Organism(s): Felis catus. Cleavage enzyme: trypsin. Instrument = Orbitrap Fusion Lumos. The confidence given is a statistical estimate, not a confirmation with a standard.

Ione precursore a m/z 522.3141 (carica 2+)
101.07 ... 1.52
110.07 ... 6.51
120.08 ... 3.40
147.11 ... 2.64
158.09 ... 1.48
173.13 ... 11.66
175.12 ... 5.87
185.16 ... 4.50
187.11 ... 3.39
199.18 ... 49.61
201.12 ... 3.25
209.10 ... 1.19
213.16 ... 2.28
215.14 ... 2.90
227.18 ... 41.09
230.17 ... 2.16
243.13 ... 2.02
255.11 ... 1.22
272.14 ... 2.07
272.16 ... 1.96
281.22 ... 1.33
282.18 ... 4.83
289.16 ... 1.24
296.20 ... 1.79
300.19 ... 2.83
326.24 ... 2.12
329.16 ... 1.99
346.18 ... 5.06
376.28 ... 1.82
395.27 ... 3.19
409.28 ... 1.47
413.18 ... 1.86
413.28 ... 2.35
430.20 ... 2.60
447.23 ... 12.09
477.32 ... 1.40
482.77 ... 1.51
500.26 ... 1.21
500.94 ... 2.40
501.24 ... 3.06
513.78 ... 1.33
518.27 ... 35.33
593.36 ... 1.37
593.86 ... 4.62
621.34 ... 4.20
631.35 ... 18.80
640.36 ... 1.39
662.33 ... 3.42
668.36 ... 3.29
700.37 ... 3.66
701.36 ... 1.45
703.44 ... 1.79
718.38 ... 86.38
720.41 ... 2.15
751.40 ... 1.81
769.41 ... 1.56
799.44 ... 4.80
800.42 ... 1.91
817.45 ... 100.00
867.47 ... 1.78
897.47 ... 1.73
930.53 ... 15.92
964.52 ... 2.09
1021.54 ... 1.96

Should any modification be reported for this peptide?
No, none.

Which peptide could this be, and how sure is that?
ILVSLATGNR
Probability correct: 99%

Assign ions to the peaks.
y1-17 (158.09), int(SL-28) (173.13), y1 (175.12), int(LV-28) (185.16), int(VS) (187.11), a2 (199.18), int(SL) (201.12), int(LV) (213.16), b2 (227.18), y2-17 (272.14), int(SLA) (272.16), int(LVS-18) (282.18), y2 (289.16), int(LVS) (300.19), b3 (326.24), y3-17 (329.16), y3 (346.18), b4-18 (395.27), b4 (413.28), y4-17 (430.20), y4 (447.23), y5-18 (500.26), y5-17 (501.24), y5 (518.27), y6 (631.35), y7-18 (700.37), y7-17 (701.36), y7 (718.38), y8-18 (799.44), y8-17 (800.42), y8 (817.45), y9 (930.53)

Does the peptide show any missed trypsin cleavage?
Missed sites: 0.

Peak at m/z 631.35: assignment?
The identity of the m/z 631.35 peak is y6: the last 6 residues (LATGNR), charge 1+.

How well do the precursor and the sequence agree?
The calculated m/z is 522.3140, so the error is +0.1 ppm.